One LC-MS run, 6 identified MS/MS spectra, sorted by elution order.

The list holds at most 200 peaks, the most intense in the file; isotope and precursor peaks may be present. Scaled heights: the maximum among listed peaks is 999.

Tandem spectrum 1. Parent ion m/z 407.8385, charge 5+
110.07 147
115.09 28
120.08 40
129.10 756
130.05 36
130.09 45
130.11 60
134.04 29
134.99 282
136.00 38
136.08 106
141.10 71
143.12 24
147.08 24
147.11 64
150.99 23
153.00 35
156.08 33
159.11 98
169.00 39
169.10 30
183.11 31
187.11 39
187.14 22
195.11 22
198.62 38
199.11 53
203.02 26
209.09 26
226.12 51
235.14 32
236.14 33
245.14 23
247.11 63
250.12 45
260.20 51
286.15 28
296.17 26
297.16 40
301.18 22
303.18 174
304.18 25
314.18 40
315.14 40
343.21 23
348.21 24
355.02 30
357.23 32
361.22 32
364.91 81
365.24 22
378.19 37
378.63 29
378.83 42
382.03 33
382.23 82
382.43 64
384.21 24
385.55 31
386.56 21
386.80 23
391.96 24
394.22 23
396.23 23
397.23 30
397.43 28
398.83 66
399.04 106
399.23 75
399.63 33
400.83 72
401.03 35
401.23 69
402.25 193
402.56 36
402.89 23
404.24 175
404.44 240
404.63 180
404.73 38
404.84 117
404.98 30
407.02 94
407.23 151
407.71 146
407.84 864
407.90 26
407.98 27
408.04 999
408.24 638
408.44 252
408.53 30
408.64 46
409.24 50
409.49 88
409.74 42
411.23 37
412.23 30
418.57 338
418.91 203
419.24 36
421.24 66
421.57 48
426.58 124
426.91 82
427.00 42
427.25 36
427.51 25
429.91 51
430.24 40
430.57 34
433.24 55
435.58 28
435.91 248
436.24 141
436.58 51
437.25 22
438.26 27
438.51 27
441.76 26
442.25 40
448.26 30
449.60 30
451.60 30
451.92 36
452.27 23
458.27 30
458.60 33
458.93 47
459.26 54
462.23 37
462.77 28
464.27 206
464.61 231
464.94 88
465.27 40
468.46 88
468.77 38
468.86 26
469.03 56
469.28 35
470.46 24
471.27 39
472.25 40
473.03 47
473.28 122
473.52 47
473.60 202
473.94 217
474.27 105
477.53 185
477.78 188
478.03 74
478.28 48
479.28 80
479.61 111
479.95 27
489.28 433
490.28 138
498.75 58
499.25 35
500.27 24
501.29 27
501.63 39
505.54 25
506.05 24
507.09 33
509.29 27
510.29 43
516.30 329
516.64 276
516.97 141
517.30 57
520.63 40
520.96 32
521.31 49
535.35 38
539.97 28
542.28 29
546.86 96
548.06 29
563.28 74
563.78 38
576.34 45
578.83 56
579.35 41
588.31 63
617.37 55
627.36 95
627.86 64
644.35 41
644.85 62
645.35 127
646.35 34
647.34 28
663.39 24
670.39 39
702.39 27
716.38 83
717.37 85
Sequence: ERGVQRRPPQTIKSVRQ
Match confidence: 90%
Organism: Homo sapiens
Annotated peaks:
130.05,y1-NH3
147.08,y1
236.14,y4-H2O^2
245.14,y4^2
286.15,b2
303.18,y2
304.18,y2+i
343.21,int(SVR)
382.03,y16^5
402.25,y3
404.24,parent-H2O^5
404.44,parent-NH3^5
407.84,parent^5
408.04,parent^5+i
433.24,b7-NH3^2
435.91,b11^3
436.24,b11^3+i
436.58,b11^3+2i
441.76,b7^2
471.27,y4-H2O
472.25,y4-NH3
473.60,b12^3
473.94,b12^3+i
474.27,b12^3+2i
489.28,y4
490.28,y4+i
516.30,b13^3
516.64,b13^3+i
516.97,b13^3+2i
517.30,b13^3+3i
617.37,y5
644.35,b11-H2O^2
644.85,b11-NH3^2

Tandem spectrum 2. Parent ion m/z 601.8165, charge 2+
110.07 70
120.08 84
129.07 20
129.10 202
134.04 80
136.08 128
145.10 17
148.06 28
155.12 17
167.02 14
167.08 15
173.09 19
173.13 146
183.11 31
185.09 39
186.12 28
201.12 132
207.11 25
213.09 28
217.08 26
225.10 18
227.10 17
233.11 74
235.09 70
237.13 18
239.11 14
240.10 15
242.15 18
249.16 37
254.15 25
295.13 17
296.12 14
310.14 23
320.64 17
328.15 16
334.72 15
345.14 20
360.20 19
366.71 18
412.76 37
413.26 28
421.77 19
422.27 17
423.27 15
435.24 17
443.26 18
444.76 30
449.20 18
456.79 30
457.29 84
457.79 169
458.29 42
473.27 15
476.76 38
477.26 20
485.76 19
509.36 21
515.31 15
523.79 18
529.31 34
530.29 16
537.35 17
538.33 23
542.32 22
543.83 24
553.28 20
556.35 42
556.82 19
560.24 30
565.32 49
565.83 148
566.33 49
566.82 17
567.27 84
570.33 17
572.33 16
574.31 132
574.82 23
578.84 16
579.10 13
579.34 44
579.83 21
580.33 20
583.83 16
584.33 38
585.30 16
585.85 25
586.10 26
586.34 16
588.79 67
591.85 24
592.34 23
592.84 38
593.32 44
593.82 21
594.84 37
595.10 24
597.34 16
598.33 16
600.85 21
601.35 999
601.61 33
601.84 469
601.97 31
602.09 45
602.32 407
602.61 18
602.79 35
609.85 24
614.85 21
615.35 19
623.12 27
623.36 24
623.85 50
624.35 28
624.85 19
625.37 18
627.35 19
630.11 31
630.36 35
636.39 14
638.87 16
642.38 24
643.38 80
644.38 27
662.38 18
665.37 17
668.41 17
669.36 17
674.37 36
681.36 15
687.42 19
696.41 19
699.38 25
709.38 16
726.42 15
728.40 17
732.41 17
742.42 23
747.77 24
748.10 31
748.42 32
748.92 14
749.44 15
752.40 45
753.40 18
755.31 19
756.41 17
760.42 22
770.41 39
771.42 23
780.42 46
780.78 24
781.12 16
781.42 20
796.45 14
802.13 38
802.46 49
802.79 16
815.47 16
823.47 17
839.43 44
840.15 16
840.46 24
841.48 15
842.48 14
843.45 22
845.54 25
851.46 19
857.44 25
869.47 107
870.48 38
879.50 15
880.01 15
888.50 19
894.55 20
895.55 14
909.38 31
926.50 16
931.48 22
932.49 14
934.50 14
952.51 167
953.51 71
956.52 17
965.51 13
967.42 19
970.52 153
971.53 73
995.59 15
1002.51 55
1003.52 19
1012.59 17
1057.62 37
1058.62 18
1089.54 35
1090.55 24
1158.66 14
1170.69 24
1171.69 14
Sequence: LSAGKVSPETVD
Match confidence: 99%
Organism: Homo sapiens
Annotated peaks:
134.04,y1
173.13,a2
183.11,b2-H2O
201.12,b2
233.11,y2
254.15,b3-H2O
310.14,int(PET-H2O)
328.15,int(PET)
435.24,b9^2
476.76,b10-H2O^2
477.26,b10-H2O^2+i
485.76,b10^2
538.33,b6-H2O
556.35,b6
625.37,b7-H2O
643.38,b7
644.38,b7+i
841.48,a9
842.48,a9+i
851.46,b9-H2O
869.47,b9
870.48,b9+i
931.48,y9
932.49,y9+i
952.51,b10-H2O
953.51,b10-H2O+i
970.52,b10
971.53,b10+i
1002.51,y10
1003.52,y10+i
1089.54,y11
1090.55,y11+i

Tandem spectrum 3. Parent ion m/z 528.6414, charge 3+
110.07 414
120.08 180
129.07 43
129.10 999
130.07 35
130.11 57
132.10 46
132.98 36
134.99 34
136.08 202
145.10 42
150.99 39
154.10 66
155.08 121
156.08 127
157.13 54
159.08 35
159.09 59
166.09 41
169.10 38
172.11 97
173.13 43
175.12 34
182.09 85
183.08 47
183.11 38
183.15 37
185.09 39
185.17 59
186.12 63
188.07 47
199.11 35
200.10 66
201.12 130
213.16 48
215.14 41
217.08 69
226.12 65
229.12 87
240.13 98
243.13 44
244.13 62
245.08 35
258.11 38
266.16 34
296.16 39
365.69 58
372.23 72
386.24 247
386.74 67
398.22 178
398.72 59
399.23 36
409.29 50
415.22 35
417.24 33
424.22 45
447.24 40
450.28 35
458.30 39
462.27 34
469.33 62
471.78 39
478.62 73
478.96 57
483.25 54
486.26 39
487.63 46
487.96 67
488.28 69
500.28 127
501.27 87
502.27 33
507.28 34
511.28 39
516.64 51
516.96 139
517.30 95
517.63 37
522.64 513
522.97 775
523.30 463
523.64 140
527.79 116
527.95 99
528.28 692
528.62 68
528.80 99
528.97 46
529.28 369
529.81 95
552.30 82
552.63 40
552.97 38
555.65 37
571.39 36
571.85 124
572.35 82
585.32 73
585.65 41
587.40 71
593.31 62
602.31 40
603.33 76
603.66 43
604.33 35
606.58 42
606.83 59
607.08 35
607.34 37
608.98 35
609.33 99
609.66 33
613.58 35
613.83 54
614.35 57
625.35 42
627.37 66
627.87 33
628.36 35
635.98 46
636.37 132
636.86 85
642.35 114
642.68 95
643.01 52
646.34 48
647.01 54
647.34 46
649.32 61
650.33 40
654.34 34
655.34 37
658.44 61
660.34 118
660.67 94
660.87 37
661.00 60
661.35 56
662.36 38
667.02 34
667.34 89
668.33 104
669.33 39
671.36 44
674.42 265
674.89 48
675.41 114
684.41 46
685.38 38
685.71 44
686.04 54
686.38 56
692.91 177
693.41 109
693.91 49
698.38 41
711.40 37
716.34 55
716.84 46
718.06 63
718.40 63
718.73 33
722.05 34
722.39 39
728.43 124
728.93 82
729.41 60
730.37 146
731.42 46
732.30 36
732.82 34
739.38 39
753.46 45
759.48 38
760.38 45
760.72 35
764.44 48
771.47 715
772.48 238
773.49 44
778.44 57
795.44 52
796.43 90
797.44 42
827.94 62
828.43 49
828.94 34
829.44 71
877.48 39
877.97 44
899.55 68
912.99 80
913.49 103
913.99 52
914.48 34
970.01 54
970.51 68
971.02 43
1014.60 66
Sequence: QALEKDKPSLRVIS
Match confidence: 99%
Organism: Homo sapiens
Annotated peaks:
172.11,a2
182.09,b2-H2O
183.08,b2-NH3
185.09,int(PS)
185.17,int(VI-CO)
200.10,b2
201.12,y2-H2O
213.16,int(VI)
215.14,int(LE-CO)
243.13,int(LE)
244.13,int(KD)
296.16,b3-NH3
372.23,int(KDK)
386.24,y7^2
386.74,y7^2+i
398.22,b7-H2O^2
398.72,b7-H2O^2+i
424.22,b4-H2O
447.24,b8-NH3^2
486.26,int(LEKD)
501.27,int(EKDK)
502.27,int(EKDK)+i
522.64,parent-H2O^3
522.97,parent-NH3^3
523.30,parent-NH3^3+i
523.64,parent-NH3^3+2i
571.85,y10^2
572.35,y10^2+i
625.35,b11-NH3^2
627.37,y11-H2O^2
627.87,y11-H2O^2+i
636.37,y11^2
667.34,b6-H2O
668.33,b6-NH3
669.33,b6-NH3+i
674.42,y6
674.89,b12-NH3^2
692.91,y12^2
693.41,y12^2+i
693.91,y12^2+2i
728.43,y13^2
731.42,b13-NH3^2
753.46,y7-H2O
771.47,y7
772.48,y7+i
795.44,b7-H2O
796.43,b7-NH3
1014.60,y9

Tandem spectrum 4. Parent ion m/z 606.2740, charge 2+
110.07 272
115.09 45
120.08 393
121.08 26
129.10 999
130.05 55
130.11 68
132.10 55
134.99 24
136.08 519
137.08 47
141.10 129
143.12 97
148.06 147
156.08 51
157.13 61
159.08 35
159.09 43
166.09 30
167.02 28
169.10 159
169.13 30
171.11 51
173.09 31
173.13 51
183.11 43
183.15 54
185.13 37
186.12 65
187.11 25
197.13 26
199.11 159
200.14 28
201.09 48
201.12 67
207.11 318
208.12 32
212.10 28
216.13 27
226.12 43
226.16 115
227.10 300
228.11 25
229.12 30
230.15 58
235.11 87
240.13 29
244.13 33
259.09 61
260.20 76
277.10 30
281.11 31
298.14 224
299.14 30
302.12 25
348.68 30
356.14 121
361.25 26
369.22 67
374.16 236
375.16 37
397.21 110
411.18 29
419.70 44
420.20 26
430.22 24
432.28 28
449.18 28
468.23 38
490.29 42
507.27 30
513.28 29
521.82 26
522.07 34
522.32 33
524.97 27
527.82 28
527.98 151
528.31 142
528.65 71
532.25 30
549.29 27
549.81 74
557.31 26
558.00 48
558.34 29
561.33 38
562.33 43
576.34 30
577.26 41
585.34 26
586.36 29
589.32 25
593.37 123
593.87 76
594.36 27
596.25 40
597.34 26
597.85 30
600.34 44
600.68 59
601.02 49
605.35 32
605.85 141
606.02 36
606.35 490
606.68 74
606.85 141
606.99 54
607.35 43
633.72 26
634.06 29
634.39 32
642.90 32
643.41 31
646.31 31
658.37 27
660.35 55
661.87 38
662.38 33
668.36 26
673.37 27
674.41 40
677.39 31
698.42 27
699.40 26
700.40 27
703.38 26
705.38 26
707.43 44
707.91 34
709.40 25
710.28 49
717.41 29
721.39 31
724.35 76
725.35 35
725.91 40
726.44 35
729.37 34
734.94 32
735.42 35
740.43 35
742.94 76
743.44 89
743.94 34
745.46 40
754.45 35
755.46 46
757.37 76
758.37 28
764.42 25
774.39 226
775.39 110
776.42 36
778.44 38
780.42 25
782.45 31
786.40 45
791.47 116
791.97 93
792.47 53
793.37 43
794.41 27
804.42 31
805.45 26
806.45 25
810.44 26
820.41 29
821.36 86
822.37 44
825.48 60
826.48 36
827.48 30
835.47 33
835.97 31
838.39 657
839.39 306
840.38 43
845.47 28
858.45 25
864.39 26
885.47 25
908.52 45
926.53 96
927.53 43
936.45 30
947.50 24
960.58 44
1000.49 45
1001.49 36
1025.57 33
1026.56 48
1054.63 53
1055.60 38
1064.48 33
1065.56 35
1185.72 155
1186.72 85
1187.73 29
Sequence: KPGM[Oxidation]FFNPEE
Match confidence: 85%
Organism: Homo sapiens
Annotated peaks:
120.08,immonium F
121.08,immonium F+i
130.05,y1-H2O
148.06,y1
226.16,b2
259.09,y2-H2O
277.10,y2
302.12,int(PGM[Oxidation])
356.14,y3-H2O
374.16,y3
375.16,y3+i
411.18,b7-NH3^2
419.70,b7^2
430.22,b4
449.18,int(PGM[Oxidation]F)
468.23,b8^2
513.28,b5-CH4SO
660.35,b6-CH4SO
724.35,b6
725.35,b6+i
774.39,b7-CH4SO
775.39,b7-CH4SO+i
821.36,b7-NH3
822.37,b7-NH3+i
838.39,b7
839.39,b7+i
1000.49,b9-CH4SO
1001.49,b9-CH4SO+i
1064.48,b9

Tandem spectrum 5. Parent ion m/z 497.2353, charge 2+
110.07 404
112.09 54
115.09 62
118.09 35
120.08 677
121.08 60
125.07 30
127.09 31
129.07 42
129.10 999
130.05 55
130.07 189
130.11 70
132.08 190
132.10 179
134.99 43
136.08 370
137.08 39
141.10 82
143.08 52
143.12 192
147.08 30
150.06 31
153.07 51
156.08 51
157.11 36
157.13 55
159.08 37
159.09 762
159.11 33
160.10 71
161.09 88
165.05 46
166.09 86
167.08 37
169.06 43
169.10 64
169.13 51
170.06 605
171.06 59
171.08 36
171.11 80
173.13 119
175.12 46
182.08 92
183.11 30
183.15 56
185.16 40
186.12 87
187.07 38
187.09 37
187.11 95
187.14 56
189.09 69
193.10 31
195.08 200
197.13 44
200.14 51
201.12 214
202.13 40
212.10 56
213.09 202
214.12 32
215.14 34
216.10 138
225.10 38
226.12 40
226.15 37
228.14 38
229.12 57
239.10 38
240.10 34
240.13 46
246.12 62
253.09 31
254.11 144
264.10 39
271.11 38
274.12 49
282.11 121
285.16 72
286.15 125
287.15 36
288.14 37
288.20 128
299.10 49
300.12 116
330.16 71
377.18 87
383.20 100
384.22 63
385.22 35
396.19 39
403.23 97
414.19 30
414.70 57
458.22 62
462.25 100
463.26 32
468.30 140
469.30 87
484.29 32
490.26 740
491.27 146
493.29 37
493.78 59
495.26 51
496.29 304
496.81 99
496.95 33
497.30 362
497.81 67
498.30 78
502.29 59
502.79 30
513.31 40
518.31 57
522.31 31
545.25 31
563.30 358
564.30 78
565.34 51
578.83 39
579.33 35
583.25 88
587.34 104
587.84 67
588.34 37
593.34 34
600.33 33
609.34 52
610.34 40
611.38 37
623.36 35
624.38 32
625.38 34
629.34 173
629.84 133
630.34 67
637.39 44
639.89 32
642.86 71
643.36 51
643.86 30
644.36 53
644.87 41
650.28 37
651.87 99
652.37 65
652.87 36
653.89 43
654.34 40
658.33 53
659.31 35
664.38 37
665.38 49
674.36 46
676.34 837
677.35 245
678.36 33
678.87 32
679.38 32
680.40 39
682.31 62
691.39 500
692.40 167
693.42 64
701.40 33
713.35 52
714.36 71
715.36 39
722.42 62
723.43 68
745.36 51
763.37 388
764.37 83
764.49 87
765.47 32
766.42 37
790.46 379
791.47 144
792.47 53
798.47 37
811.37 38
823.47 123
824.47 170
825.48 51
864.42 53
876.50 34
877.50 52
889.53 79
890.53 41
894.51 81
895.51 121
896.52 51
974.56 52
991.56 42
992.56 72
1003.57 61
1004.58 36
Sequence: [Acetyl]-STSWSDRL
Match confidence: 99%
Organism: Homo sapiens
Annotated peaks:
112.09,immonium R-NH3
130.05,b1
132.10,y1
159.09,immonium W
160.10,immonium W+i
213.09,b2-H2O
288.20,y2
300.12,b3-H2O
330.16,y5-NH3^2
385.22,y3-H2O
403.23,y3
490.26,y4
491.27,y4+i
545.25,int(WSDR)
658.33,y5-H2O
659.31,y5-NH3
676.34,y5
677.35,y5+i
678.36,y5+2i
745.36,y6-H2O
763.37,y6
764.37,y6+i
864.42,y7

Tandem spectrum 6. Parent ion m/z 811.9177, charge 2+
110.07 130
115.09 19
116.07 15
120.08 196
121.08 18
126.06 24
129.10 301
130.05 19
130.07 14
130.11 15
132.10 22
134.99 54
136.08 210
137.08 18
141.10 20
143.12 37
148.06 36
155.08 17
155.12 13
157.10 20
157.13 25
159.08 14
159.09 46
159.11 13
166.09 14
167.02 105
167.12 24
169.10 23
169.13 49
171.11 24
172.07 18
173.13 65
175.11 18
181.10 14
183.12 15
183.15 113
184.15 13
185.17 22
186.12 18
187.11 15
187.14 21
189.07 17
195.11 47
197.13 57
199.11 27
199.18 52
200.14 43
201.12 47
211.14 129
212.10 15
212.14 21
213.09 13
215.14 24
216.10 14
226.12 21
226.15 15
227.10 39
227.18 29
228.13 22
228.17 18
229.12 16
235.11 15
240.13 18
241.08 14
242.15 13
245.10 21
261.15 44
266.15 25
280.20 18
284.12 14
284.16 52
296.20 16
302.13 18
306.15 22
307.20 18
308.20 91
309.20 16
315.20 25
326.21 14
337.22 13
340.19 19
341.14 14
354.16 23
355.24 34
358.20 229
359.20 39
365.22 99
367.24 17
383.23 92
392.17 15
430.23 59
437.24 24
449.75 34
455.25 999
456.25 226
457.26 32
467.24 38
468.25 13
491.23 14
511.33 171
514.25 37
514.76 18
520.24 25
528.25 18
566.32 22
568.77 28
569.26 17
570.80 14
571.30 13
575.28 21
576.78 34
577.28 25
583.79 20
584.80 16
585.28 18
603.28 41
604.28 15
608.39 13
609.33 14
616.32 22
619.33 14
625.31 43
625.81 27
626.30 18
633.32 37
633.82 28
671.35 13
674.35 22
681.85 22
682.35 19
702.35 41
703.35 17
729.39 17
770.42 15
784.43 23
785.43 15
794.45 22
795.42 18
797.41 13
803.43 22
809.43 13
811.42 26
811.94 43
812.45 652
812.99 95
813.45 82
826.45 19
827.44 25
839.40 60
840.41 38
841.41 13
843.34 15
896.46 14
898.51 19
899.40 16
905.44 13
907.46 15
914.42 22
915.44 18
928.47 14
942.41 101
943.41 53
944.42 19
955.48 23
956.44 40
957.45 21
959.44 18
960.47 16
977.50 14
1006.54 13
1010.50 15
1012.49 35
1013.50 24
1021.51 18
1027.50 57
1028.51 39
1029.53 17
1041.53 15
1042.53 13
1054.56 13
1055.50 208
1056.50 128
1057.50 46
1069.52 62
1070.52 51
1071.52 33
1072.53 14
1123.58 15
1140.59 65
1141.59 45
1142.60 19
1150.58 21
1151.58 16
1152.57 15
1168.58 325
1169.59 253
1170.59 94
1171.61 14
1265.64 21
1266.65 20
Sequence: VGGPEYVHCLLPPLE
Match confidence: 98%
Organism: Homo sapiens
Annotated peaks:
110.07,immonium H
129.10,a2
130.05,y1-H2O
130.11,a2+i
136.08,immonium Y
137.08,immonium Y+i
148.06,y1
155.08,int(GP)
157.10,b2
167.12,int(PP-CO)
183.15,int(LP-CO)
184.15,int(LP-CO)+i
186.12,a3
195.11,int(PP)
199.11,int(PE-CO)
199.18,int(LL-CO)
211.14,int(LP)
212.10,int(GGP)
227.10,int(PE)
227.18,int(LL)
241.08,int(HC)
261.15,y2
284.12,int(GPE)
308.20,int(LPP)
309.20,int(LPP)+i
340.19,y3-H2O
341.14,int(GGPE)
354.16,int(HCL)
358.20,y3
359.20,y3+i
437.24,y4-H2O
455.25,y4
456.25,y4+i
457.26,y4+2i
467.24,int(HCLL)
468.25,int(HCLL)+i
528.25,b10^2
575.28,a6
603.28,b6
604.28,b6+i
633.32,b12^2
633.82,b12^2+i
674.35,a7
681.85,b13^2
682.35,b13^2+i
702.35,b7
703.35,b7+i
729.39,b14-H2O^2
784.43,y7
839.40,b8
840.41,b8+i
841.41,b8+2i
914.42,a9
942.41,b9
943.41,b9+i
944.42,b9+2i
1027.50,a10
1028.51,a10+i
1055.50,b10
1056.50,b10+i
1057.50,b10+2i
1140.59,a11
1141.59,a11+i
1150.58,b11-H2O
1151.58,b11-H2O+i
1152.57,b11-H2O+2i
1168.58,b11
1169.59,b11+i
1170.59,b11+2i
1265.64,b12
1266.65,b12+i

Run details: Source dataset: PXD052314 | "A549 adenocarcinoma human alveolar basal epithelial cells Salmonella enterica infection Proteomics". Species listed for the study: Escherichia coli and Homo sapiens. Experimental condition: strain: A549; material: cells. Proteolytic digestion was not part of the sample preparation. The instrument in this experiment was Orbitrap Exploris 480; ions were fragmented by HCD.